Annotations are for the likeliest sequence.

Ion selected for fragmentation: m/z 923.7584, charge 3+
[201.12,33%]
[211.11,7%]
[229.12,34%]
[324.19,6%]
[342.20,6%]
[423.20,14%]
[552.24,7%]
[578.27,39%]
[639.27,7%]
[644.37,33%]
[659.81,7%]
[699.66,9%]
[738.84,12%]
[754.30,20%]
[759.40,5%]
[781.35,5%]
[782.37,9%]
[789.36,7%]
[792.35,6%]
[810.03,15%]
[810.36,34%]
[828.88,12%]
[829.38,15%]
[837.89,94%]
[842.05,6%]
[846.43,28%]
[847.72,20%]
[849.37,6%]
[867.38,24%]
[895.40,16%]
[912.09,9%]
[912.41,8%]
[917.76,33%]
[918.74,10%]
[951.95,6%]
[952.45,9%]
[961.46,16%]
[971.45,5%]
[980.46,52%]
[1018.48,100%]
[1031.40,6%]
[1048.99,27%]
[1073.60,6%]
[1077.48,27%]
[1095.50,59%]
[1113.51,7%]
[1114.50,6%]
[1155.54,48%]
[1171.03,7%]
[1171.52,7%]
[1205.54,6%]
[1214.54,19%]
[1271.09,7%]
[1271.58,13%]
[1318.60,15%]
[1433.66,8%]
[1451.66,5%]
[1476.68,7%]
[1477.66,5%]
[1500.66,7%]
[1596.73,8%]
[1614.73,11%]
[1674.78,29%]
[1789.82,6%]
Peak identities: 644.37 y5+, 759.40 y6+ +D, 846.43 y7+ +S, 961.46 y8+ +D, 1018.48 y9+ +G, 1155.54 y10+ +H, 578.27 y10++, 1318.60 y11+ +Y, 659.81 y11++, 1476.68 y13+ +GT, 738.84 y13++, 789.36 y14++ +T, 1674.78 y15+ +P, 837.89 y15++, 895.40 y16++ +D, 951.95 y17++ +I, 1048.99 y19++ +HG, 1113.51 y20++ +E, 1214.54 y22++ +SD, 810.03 y22+++, 1271.09 y23++ +I, 847.72 y23+++, 229.12 b2+ +EV, 342.20 b3+ +I, 810.36 b7+, 867.38 b8+ +G, 980.46 b9+ +I, 1095.50 b10+ +D, 1451.66 b14+, 1614.73 b15+ +Y, 828.88 y15-H2O++, 829.38 y15-NH3++, 971.45 y18-H2O++, 1205.54 y22-H2O++, 211.11 b2-H2O+, 324.19 b3-H2O+, 792.35 b7-H2O+, 849.37 b8-H2O+, 1077.48 b10-H2O+, 1433.66 b14-H2O+, 1596.73 b15-H2O+, 201.12 a2+, 782.37 a7+, 917.76 p-H2O+++, 423.20 int HGID, 952.45 y17++ iso1, 1271.58 y23++ iso1
Possible identities:
- EVISDEHGIDPTGTYHGDSDLQLDR: 99%
Modified residues: none; Monoisotopic mass: 2768.2525 Da; Share of listed intensity explained: 88%; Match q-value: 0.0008; Taxon: Homo sapiens; Specificity: one end was not made by the enzyme; Order not shown by the fragments: E1-V2, S4-D5, G13-T14, L21-R25

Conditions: The sample was obtained from Homo sapiens. Sample details: material: cells; extract: anti-Flag immunoprecipitation. enzyme=trypsin. Instrument = Q Exactive HF; fragmentation = HCD.